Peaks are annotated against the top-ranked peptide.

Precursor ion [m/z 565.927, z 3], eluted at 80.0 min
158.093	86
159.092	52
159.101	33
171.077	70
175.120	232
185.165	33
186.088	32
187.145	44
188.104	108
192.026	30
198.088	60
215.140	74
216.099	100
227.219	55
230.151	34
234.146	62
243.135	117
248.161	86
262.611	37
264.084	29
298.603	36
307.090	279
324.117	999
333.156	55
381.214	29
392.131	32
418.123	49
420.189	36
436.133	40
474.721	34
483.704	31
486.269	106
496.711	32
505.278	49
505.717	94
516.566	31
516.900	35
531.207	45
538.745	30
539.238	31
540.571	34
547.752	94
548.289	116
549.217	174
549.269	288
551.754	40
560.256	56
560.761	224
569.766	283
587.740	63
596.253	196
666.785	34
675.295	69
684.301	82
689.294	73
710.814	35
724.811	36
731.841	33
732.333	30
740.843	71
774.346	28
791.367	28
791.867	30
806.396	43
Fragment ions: y(2) (248.161), y(4) (505.278), y(12)^2 (684.301), y(13)^2 (740.843), y(14)^2 (791.367), b(2) (216.099), y(2)-H2O (230.151), y(12)-H2O^2 (675.295), y(13)-H2O^2 (731.841), y(13)-NH3^2 (732.333), b(2)-H2O (198.088), a(2) (188.104), precursor-NH3^3 (560.256), imm(W) (159.092), y(14)^2+i (791.867)
Peptide call: NTINDPLAQADWATK plus a calcium ion in place of two protons (+37.947 Da), site not determined
Confidence: 0.40
Alternative assignments: none of these (0.60)
Neutral mass: 1694.759 Da

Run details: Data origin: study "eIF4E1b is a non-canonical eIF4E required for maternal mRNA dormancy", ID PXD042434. Sample species: Danio rerio. The proteins were cleaved with trypsin. Dissociation method: HCD.